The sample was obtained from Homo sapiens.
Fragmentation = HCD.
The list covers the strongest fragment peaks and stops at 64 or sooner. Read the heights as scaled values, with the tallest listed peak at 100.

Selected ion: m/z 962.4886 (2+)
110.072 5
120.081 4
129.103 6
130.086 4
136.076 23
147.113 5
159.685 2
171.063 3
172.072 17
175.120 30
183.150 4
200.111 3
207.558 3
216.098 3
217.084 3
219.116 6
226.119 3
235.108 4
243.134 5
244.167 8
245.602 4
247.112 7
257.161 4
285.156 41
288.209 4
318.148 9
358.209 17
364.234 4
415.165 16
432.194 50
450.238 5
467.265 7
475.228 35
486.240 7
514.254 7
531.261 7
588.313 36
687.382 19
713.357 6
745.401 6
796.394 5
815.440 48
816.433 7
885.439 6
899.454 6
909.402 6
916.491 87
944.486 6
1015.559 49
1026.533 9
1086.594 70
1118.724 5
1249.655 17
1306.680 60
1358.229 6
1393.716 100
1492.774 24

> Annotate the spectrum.
1393.72 -> y14; 916.49 -> y9; 1086.59 -> y11; 1306.68 -> y13; 432.19 -> b4; 1015.56 -> y10; 815.44 -> y8; 285.16 -> b3; 588.31 -> y5; 475.23 -> y4; 175.12 -> y1; 1492.77 -> y15; 136.08 -> imm. Y; 687.38 -> y6; 1249.66 -> y12; 172.07 -> b2; 415.17 -> b4-NH3; 318.15 -> internal-GLM[+15.9949]; 247.11 -> internal-M[+15.9949]V; 531.26 -> b5; 467.27 -> b5-CH4SO; 944.49 -> b10-CH4SO; 899.45 -> y9-NH3; 219.12 -> internal-M[+15.9949]V-CO; 450.24 -> y9-NH3 2+; 257.16 -> a3; 235.11 -> internal-YA

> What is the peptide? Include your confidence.
  NGLM[+15.9949]VSGYAVTGAVLGQDR [firm, 99%]

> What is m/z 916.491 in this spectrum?
What appears at m/z 916.491 is y9, namely the last 9 residues (TGAVLGQDR), charge 1+.